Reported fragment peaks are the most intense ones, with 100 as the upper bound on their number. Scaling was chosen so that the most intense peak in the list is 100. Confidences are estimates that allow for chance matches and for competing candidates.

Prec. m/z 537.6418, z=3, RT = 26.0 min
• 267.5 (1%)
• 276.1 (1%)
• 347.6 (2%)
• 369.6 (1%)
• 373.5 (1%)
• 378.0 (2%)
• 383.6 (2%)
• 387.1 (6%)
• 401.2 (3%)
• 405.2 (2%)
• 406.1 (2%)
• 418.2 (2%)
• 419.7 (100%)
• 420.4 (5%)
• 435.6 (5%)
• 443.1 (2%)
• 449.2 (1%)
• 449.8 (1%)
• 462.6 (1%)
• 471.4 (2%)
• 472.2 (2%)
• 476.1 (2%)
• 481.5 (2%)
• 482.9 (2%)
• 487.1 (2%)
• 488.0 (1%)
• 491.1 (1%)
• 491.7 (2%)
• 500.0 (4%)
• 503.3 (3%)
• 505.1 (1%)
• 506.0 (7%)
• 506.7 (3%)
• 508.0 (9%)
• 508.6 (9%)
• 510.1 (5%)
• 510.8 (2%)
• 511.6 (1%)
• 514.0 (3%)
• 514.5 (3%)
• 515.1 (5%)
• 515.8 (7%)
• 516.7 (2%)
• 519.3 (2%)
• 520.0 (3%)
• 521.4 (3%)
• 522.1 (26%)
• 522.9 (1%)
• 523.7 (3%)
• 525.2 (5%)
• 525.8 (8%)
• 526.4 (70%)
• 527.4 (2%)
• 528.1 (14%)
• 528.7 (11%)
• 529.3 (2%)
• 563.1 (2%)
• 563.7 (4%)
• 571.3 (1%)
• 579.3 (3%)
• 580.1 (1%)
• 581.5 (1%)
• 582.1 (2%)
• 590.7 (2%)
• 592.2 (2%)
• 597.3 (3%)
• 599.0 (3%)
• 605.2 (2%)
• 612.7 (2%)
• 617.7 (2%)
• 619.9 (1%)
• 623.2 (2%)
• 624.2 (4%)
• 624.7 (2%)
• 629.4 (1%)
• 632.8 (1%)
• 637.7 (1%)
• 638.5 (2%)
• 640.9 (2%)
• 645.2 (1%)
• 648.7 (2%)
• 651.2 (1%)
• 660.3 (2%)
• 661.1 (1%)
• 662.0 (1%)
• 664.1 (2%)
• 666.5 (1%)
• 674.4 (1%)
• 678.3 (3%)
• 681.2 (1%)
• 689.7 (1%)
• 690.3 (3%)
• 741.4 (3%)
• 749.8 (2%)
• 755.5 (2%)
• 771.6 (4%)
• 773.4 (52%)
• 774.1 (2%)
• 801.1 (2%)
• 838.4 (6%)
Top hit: FTEKGPLLRHVASR
Match confidence: tentative, 45%
Identified fragments: 419.7 is y_7++, 522.1 is b_9++, 773.4 is b_7, 838.4 is y_7

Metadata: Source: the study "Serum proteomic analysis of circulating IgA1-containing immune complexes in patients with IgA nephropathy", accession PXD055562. Material from Homo sapiens was analysed. Proteins were digested with trypsin. The spectra were recorded on LTQ Orbitrap Velos. Fragment masses are of low resolution, good to about 0.5 m/z.